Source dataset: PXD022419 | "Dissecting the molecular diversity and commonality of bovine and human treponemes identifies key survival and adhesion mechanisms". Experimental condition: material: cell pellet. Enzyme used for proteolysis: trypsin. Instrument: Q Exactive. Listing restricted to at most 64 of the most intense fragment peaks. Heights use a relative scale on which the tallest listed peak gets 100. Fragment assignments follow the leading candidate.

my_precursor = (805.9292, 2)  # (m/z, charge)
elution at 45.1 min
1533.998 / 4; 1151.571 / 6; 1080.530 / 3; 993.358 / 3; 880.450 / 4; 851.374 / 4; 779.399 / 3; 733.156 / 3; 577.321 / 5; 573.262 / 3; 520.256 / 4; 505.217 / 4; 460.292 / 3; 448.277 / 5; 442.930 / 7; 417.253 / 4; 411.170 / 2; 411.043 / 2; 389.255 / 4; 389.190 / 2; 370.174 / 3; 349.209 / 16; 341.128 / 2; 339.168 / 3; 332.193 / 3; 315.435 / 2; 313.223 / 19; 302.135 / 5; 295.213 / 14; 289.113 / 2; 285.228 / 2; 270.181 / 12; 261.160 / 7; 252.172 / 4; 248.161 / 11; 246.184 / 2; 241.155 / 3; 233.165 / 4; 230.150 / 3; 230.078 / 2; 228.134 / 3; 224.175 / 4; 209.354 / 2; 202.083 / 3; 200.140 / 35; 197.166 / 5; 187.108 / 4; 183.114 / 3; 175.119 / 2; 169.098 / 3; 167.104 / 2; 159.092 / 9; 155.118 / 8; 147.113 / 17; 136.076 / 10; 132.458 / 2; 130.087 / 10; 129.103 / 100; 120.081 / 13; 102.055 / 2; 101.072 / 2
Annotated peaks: 147.113 (y1), 248.161 (y2), 349.209 (y3), 448.277 (y4), 577.321 (y5), 779.399 (y7), 880.450 (y8), 1080.530 (y10), 1151.571 (y11), 200.140 (b2), 313.223 (b3), 460.292 (b4), 129.103 (y1-H2O), 130.087 (y1-NH3), 230.150 (y2-H2O), 183.114 (b2-NH3), 295.213 (b3-H2O), 285.228 (a3), 302.135 (internal AET), 389.255 (internal KLF), 102.055 (imm E), 120.081 (imm F)
Ranked matches:
  AKLFAAETAMEVTTK (confidence 99%)
Modified residues: none | Elemental formula: C71H119N17O23S | Calculated monoisotopic mass: 1609.8385 Da | Mass error: +3.3 ppm | Share of listed intensity explained: 65% | Backbone bonds with an ion: 11 of 14 | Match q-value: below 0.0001 | Protein: Cyclohex-1-ene-1-carbonyl-CoA dehydrogenase (bcd, A0A0B7GY05) | Neutral mass: 1609.844 Da